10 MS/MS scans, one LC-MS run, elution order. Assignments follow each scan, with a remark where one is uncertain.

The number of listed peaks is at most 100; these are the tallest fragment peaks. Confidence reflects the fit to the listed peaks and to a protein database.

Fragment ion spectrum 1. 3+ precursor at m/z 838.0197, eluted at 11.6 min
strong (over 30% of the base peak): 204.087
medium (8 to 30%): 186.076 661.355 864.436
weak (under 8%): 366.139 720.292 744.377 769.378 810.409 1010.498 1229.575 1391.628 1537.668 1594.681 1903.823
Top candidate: unidentified

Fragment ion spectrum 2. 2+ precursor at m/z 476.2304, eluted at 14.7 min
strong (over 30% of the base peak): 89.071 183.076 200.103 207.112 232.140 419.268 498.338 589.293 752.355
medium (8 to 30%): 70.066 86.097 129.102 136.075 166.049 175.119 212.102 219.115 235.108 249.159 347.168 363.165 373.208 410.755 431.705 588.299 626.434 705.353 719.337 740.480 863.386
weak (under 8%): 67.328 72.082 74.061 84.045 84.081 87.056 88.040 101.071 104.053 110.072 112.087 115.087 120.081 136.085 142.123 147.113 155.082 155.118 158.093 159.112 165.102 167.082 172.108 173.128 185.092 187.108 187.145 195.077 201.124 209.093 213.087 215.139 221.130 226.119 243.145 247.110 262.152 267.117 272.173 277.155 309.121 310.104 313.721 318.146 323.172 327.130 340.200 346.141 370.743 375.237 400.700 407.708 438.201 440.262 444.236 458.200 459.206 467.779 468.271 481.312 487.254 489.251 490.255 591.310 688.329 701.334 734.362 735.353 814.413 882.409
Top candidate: AQYIEDGR, 65%
Marked peaks:
  752.355 y6
  200.103 b2
  183.076 b2-NH3
  232.140 y2
  589.293 y5
  136.075 immonium Y
  86.097 immonium L/I
  175.119 y1
  363.165 b3
  347.168 y3
  863.386 y7-NH3
  249.159 int YI-CO
  431.705 y7-H2O(2+)
  172.108 a2
  84.045 immonium E-H2O
  277.155 int YI
  158.093 y1-NH3
  112.087 immonium R-NH3
  101.071 immonium Q
  346.141 b3-NH3
  88.040 immonium D
  458.200 y4-H2O

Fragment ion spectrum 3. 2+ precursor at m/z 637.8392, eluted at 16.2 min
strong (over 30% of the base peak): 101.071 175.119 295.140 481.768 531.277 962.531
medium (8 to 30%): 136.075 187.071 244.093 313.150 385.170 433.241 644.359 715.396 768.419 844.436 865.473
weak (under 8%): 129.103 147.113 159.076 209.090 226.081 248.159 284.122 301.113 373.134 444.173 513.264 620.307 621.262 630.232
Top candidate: no confident match

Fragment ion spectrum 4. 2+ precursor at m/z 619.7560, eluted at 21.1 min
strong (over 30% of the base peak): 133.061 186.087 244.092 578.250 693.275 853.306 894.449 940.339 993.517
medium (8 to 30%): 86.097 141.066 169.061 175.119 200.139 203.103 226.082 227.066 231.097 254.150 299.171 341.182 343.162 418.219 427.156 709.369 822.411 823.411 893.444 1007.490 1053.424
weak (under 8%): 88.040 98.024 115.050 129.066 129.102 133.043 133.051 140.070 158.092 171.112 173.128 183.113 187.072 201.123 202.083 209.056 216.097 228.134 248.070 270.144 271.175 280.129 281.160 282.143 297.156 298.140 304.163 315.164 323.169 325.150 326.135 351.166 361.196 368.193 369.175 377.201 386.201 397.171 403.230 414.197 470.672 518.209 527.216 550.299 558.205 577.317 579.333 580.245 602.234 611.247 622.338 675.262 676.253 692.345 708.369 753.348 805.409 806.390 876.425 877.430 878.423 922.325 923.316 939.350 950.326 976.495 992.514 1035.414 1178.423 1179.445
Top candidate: not identified
Part of the spectrum fits: DQVANSAFVER (2+, m/z 618.30): y1 175.119, b2 244.092, y2 304.163, b3 343.162, y3 403.230, b4 414.197, y4 550.299, y6 708.369, y7 822.411, y8 893.444, y9 992.514

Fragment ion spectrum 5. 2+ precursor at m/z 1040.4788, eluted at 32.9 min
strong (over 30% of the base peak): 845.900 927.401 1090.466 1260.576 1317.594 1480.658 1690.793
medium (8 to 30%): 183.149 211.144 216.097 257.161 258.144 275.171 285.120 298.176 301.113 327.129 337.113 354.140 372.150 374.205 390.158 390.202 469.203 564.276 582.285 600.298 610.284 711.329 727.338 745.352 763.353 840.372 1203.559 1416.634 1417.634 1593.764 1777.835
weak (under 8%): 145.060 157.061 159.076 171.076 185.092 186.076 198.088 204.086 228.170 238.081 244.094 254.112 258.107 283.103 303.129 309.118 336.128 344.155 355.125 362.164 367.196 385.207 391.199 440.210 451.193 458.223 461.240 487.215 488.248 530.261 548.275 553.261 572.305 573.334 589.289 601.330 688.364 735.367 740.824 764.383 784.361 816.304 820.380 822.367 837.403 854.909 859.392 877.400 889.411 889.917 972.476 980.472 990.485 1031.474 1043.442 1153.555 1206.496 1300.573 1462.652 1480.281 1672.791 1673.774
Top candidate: no reliable match

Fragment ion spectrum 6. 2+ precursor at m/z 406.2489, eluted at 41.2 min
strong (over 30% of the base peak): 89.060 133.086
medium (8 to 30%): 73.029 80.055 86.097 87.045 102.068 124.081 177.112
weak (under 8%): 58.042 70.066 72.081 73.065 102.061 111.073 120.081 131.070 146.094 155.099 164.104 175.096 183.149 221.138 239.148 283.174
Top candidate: none found

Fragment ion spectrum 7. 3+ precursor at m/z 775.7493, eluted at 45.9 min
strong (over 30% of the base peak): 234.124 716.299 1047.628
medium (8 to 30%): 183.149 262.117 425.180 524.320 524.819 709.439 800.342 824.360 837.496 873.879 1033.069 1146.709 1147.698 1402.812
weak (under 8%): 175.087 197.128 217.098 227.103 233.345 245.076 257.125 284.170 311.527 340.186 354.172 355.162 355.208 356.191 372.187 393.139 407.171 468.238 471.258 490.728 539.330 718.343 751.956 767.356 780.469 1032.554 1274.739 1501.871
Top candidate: unassigned

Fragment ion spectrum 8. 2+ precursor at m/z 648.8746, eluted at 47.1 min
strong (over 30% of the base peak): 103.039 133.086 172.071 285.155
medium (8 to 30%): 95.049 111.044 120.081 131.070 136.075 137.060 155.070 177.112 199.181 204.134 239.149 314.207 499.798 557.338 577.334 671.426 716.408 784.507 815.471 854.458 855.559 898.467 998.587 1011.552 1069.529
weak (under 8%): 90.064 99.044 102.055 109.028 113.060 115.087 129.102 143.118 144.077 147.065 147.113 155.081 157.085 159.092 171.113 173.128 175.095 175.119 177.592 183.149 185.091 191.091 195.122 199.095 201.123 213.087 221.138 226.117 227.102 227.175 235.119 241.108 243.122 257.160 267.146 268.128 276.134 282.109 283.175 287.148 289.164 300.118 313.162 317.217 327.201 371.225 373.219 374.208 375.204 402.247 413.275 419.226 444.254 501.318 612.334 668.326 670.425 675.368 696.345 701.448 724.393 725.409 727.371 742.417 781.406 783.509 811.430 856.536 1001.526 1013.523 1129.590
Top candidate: unidentified
Part of the spectrum fits: GDGPIALILAPTR (2+, m/z 647.38): y1 175.119, y3 373.219, y4 444.254, y5 557.338, y6 670.425, y7 783.509

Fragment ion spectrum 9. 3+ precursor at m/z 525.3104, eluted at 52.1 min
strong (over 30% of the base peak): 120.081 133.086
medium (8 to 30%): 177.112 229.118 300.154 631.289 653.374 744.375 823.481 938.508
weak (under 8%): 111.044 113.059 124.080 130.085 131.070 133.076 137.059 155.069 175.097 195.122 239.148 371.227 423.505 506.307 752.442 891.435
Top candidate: unidentified

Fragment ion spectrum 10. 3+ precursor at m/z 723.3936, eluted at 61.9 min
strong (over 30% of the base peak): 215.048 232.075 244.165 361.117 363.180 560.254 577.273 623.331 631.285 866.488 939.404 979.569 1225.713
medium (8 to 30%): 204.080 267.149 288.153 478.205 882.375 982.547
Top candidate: AC[Carbamidomethyl]EAADILVFVLPHQFIPK, 90%
Formula: C102H158N24O26S
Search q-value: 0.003
From protein: Glycerol-3-phosphate dehydrogenase [NAD(+)] (NEZAVI_LOCUS13055, A0A9P0HMN7)
Stretches of unproven order: A1-C2, A4-V9, F10-V11, P13-I17, P18-K19
Marked peaks:
  866.488 y7
  232.075 b2
  363.180 int PHQ
  1225.713 y10
  979.569 y8
  244.165 y2
  623.331 int PHQFI
  361.117 b3
  204.080 a2

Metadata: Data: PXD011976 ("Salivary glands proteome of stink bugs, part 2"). Sample organism: Nezara viridula. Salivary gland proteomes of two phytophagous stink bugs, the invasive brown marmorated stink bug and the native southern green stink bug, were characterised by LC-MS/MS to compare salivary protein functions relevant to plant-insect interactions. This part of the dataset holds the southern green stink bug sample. Sample conditions: material: salivary glands; sex and stage: mature female; extract: soluble protein extract, trypsin digest. Peptides were generated by digestion with trypsin. Measured on Q Exactive Plus.